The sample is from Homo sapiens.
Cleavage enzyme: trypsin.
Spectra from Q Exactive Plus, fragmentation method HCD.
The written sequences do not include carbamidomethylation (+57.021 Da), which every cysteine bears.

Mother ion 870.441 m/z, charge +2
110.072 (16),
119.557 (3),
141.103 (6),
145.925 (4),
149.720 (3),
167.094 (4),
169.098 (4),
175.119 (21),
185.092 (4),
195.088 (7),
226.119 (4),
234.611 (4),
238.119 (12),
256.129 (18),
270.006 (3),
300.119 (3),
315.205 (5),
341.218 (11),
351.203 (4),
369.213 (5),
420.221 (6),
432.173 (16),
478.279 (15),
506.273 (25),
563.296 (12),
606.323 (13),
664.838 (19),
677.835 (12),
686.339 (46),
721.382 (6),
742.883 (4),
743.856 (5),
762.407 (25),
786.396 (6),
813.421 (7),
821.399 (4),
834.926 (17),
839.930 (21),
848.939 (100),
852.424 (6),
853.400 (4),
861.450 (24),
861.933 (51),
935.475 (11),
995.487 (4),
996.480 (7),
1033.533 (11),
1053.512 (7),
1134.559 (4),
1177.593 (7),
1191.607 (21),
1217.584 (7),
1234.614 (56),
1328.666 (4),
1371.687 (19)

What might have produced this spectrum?
- APSIHGGSGGR[Deamidated]GVSVSSAR: 0.90

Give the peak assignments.
175.119 -> y1, 420.221 -> y4, 606.323 -> y6, 762.407 -> y8, 1033.533 -> y11, 1177.593 -> y13, 1234.614 -> y14, 1371.687 -> y15, 686.339 -> y15 2+, 742.883 -> y16 2+, 786.396 -> y17 2+, 834.926 -> y18 2+, 169.098 -> b2, 256.129 -> b3, 369.213 -> b4, 506.273 -> b5, 563.296 -> b6, 821.399 -> b10, 1134.559 -> b13, 1217.584 -> y14-NH3, 677.835 -> y15-NH3 2+, 238.119 -> b3-H2O, 351.203 -> b4-H2O, 141.103 -> a2, 341.218 -> a4, 478.279 -> a5, 861.450 -> parent-H2O 2+, 861.933 -> parent-NH3 2+, 167.094 -> int HG-CO, 185.092 -> int PS, 195.088 -> int HG, 110.072 -> immonium H

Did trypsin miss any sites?
There are none.